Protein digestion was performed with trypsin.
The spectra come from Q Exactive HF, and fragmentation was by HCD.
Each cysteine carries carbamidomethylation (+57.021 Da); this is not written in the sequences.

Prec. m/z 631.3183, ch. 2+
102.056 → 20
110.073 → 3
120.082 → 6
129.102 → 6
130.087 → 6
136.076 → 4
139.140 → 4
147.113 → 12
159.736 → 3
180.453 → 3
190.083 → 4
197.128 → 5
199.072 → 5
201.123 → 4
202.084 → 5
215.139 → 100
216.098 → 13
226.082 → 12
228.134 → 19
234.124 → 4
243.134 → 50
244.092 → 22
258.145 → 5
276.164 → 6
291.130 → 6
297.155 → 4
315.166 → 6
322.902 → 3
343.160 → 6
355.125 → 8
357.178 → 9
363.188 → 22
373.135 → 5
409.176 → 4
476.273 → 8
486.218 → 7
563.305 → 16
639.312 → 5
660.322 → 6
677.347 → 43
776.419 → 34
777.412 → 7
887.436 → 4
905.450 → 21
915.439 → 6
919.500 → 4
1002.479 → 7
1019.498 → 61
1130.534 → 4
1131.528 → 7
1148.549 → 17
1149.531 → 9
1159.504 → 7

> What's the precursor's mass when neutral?
1260.622 Da, found by subtracting 1.00728 from the m/z and multiplying the difference by 2.

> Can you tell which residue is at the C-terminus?
Lysine, written K.

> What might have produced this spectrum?
LENEVNSLSEK
Certainty: confident
Other candidates: none

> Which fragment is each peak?
immonium E = 102.056 | y1-H2O = 129.102 | y1-NH3 = 130.087 | y1 = 147.113 | internal SL = 201.123 | internal NS = 202.084 | a2 = 215.139 | internal EN-CO = 216.098 | internal EN-H2O = 226.082 | b2 = 243.134 | internal EN = 244.092 | y2-H2O = 258.145 | internal NSL-H2O = 297.155 | internal NSL = 315.166 | internal NEV = 343.160 | internal ENE-H2O = 355.125 | b3 = 357.178 | y3 = 363.188 | internal ENE = 373.135 | y4 = 476.273 | b4 = 486.218 | y5 = 563.305 | y6-NH3 = 660.322 | y6 = 677.347 | y7 = 776.419 | y8-H2O = 887.436 | y8 = 905.450 | y9-NH3 = 1002.479 | y9 = 1019.498 | y10-H2O = 1130.534 | y10-NH3 = 1131.528 | y10 = 1148.549

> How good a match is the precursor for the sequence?
The m/z calculates to 631.3172, so the error is +1.8 ppm.